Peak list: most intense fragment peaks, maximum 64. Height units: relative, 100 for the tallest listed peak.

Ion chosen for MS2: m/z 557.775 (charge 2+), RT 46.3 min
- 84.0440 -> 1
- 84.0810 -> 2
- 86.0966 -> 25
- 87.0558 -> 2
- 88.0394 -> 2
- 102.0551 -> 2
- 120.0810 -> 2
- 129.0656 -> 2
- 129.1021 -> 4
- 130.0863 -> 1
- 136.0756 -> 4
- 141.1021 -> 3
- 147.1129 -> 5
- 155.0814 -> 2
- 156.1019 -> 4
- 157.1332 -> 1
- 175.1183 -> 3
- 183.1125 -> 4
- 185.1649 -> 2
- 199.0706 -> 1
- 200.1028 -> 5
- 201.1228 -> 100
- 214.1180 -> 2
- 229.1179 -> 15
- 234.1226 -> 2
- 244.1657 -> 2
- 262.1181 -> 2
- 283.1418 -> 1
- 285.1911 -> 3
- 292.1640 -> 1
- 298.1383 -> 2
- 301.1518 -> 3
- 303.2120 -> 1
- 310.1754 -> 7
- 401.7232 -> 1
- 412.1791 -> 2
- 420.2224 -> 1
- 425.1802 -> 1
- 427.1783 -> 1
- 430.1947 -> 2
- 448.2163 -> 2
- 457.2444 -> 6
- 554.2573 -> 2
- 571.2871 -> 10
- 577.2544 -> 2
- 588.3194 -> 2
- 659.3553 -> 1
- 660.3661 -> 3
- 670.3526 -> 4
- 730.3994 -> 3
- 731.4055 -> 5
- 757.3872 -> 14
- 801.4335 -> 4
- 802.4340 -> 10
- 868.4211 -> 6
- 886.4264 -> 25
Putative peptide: DIESVNFYK
Reliability: high
Modifications: none
Elemental formula: C51H75N11O17
Bond coverage: 7 of 8
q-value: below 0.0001
Source protein: Alpha-glucosidase (SMACR_02134, A0A8S8ZR24)
Residues: 401-409
Precursor neutral mass: 1113.535 Da
Peak assignments: 84.0440 is immonium E-18 | 84.0810 is immonium K-17 | 86.0966 is immonium L/I | 87.0558 is immonium N | 88.0394 is a1 | 102.0551 is immonium E | 120.0810 is immonium F | 129.1021 is y1-18 | 130.0863 is y1-17 | 136.0756 is immonium Y | 147.1129 is y1 | 201.1228 is a2 | 214.1180 is int. VN | 229.1179 is b2 | 234.1226 is int. NF-28 | 262.1181 is int. NF | 283.1418 is int. SVN-18 | 292.1640 is y2-18 | 301.1518 is int. SVN | 310.1754 is y2 | 425.1802 is int. NFY | 427.1783 is b4-18 | 430.1947 is int. ESVN | 448.2163 is int. SVNF | 457.2444 is y3 | 554.2573 is y4-17 | 571.2871 is y4 | 670.3526 is y5 | 757.3872 is y6 | 868.4211 is y7-18 | 886.4264 is y7

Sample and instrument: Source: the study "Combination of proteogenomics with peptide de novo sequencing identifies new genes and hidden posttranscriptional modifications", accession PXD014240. The sample under study is from Sordaria macrospora. The proteins had been digested by trypsin.